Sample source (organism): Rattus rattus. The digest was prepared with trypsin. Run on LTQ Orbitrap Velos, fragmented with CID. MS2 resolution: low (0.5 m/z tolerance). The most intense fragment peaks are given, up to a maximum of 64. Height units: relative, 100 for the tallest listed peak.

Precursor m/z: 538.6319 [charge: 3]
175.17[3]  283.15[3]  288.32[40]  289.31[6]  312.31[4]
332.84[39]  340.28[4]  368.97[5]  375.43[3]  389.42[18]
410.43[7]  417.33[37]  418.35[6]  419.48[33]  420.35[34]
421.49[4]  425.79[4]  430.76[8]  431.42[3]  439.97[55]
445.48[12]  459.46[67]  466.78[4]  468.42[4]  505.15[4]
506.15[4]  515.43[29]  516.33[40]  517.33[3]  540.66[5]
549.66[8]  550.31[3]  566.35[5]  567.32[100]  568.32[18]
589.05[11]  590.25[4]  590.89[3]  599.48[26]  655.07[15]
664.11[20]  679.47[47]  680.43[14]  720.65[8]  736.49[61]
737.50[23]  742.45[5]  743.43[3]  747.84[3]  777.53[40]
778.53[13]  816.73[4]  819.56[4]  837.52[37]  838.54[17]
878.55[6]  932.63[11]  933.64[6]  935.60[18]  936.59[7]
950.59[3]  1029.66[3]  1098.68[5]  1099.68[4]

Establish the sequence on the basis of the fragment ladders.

A precursor at m/z 538.6319 with charge 3+ means a neutral mass of 1612.874 Da.

y series, read from the C-terminus, beginning at water plus a proton (19.018):
y1 175.17: +156.15 = R
y2 288.32: +113.15 = L/I
y3 417.33: +129.01 = E
y4 516.33: +99.00 = V
y5 679.47: +163.14 = Y
y6 736.49: +57.02 = G
y7 837.52: +101.03 = T
y8 950.59: +113.07 = L/I
Taking the last y ion from MH+ leaves 663.29 = a stretch of undetermined residues

We read the b series from the N-terminus, starting from a proton (1.007):
b1 420.35: +419.34 = D with the terminal +304.21
b2 567.32: +146.97 = F
b4 777.53: +210.21 = maybe L/I + P; order not shown
b5 878.55: +101.02 = T
b6 935.60: +57.05 = G
b7 1098.68: +163.08 = Y

The complement of y 950.59 lies 96.98 from b 567.32: P

Calculated mass 1612.877 Da; matched peptide [iTRAQ8plex]-DFPLTGYVELR. Telling L from I takes more than these masses.

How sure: 0.99
Marked peaks:
m/z 175.17: y1
m/z 288.32: y2
m/z 332.84: b3^2
m/z 340.28: y5^2
m/z 368.97: y6^2
m/z 389.42: b4^2
m/z 417.33: y3
m/z 418.35: y3 isotope
m/z 419.48: y7^2
m/z 420.35: b1
m/z 421.49: b1 isotope
m/z 439.97: b5^2
m/z 459.46: b6-18^2
m/z 468.42: b6^2
m/z 515.43: y9-18^2
m/z 516.33: y4
m/z 517.33: y4 isotope
m/z 567.32: b2
m/z 568.32: b2 isotope
m/z 589.05: y10-18^2
m/z 599.48: b8^2
m/z 655.07: b9-18^2
m/z 664.11: b9^2
m/z 679.47: y5
m/z 680.43: y5 isotope
m/z 720.65: b10^2
m/z 736.49: y6
m/z 737.50: y6 isotope
m/z 777.53: b4
m/z 778.53: b4 isotope
m/z 819.56: y7-18
m/z 837.52: y7
m/z 838.54: y7 isotope
m/z 878.55: b5
m/z 932.63: y8-18
m/z 933.64: y8-18 isotope
m/z 935.60: b6
m/z 936.59: b6 isotope
m/z 950.59: y8
m/z 1029.66: y9-18
m/z 1098.68: b7
m/z 1099.68: b7 isotope